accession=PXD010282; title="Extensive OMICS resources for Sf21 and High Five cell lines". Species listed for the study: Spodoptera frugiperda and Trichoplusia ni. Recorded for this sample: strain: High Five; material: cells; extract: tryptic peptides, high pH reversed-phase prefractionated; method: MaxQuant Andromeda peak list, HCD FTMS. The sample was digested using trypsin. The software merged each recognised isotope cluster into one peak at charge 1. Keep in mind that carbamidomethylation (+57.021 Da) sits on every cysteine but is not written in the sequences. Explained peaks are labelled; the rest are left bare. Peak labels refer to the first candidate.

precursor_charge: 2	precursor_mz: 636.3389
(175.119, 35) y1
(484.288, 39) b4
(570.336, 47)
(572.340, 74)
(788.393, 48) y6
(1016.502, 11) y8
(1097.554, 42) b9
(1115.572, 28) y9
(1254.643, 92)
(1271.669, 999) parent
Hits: {"RVIDEQQIDR": "90%"}
Elemental formula: C52H90N18O19
Monoisotopic mass: 1270.6630 Da
Mass error: +0.2 ppm
Share of listed intensity explained: 85%
Bonds covered: 4 of 9